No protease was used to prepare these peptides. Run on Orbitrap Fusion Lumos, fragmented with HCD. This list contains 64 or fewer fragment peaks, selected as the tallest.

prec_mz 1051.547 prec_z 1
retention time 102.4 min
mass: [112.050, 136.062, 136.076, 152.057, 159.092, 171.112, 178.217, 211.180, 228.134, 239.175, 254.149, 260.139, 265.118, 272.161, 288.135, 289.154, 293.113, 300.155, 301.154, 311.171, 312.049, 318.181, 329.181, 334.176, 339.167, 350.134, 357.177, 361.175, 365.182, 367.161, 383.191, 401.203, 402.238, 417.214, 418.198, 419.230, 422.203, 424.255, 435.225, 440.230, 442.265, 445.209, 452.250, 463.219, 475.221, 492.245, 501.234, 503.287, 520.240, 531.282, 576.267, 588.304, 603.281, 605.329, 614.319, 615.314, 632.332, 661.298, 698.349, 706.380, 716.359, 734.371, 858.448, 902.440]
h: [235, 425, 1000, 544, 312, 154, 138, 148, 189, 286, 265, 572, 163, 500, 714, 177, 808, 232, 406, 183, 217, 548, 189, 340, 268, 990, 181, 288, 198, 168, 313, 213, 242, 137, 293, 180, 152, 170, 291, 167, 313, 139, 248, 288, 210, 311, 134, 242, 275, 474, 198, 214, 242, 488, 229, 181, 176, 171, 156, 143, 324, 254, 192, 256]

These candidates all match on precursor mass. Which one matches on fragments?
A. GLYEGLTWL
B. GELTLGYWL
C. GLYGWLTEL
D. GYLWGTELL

Choice A, GLYEGLTWL.

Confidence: 99%
Marked peaks: 136.08 immonium Y | 159.09 immonium W | 171.11 b2+ | 254.15 internal GLT-H2O | 272.16 internal GLT | 300.16 internal EGL | 318.18 y2+ | 334.18 b3+ | 350.13 internal YEG | 401.20 internal EGLT | 419.23 y3+ | 435.23 a4+ | 445.21 b4-H2O+ | 463.22 b4+ | 492.25 a5+ | 520.24 b5+ | 615.31 b6-H2O+ | 706.38 a7+ | 716.36 b7-H2O+ | 734.37 b7+ | 902.44 b8-H2O+